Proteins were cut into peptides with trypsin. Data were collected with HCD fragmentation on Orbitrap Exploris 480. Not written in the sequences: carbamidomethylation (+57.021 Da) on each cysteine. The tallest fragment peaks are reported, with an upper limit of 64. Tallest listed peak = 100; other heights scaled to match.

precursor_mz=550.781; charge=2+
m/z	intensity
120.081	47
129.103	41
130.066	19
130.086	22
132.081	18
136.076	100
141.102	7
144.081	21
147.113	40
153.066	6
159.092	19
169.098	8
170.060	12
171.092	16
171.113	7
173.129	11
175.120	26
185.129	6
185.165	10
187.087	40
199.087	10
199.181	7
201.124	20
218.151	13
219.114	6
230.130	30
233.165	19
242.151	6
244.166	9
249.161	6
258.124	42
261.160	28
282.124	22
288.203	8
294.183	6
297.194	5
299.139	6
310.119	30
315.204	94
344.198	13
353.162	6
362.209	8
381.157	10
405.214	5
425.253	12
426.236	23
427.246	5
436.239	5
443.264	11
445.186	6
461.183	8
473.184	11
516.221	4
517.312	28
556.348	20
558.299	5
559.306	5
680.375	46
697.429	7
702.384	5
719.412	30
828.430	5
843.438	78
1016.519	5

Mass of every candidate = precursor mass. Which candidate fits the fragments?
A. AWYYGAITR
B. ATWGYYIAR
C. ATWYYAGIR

(A)
Count the b and y ions that match: 5 for A, 1 for B and 2 for C.

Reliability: 98%
Fragment ions: 136.076 (imm. Y), 159.092 (imm. W), 175.120 (y1), 230.130 (a2), 242.151 (int(GAI)), 258.124 (b2), 405.214 (int(YGAI)), 443.264 (y4-NH3), 517.312 (y5), 680.375 (y6), 843.438 (y7)